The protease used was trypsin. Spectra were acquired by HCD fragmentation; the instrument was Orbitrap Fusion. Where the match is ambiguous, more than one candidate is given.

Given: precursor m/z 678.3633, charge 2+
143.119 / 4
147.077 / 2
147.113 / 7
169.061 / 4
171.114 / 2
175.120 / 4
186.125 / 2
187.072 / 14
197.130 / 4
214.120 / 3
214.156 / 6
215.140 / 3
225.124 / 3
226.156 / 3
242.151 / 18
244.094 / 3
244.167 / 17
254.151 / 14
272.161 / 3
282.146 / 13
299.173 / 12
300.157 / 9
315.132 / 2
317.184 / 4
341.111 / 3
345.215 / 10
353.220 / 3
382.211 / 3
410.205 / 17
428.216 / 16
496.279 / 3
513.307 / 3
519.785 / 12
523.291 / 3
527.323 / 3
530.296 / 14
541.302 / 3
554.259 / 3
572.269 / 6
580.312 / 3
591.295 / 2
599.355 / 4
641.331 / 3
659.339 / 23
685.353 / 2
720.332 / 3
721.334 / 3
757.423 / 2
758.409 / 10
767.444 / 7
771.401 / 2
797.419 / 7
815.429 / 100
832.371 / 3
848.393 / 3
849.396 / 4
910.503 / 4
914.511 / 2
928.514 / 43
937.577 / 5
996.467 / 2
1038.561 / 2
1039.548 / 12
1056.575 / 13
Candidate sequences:
1. EGIQIGVEGQTPK 99%
Mods: none | Bond coverage: 10 of 12 | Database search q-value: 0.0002
Marked peaks: 143.119 (int(GI-CO)) | 147.113 (y1) | 169.061 (b2-H2O) | 171.114 (int(GI)) | 187.072 (b2) | 214.156 (int(IQ-CO)) | 226.156 (y2-H2O) | 242.151 (int(IQ)) | 244.167 (y2) | 272.161 (a3) | 282.146 (b3-H2O) | 299.173 (int(GIQ)) | 300.157 (b3) | 315.132 (int(EGQ)) | 345.215 (y3) | 410.205 (b4-H2O) | 428.216 (b4) | 513.307 (a5) | 519.785 (y10-H2O^2) | 523.291 (b5-H2O) | 530.296 (y5) | 541.302 (b5) | 580.312 (b6-H2O) | 641.331 (y6-H2O) | 659.339 (y6) | 758.409 (y7) | 797.419 (y8-H2O) | 815.429 (y8) | 910.503 (y9-H2O) | 928.514 (y9) | 1038.561 (y10-H2O) | 1039.548 (y10-NH3) | 1056.575 (y10)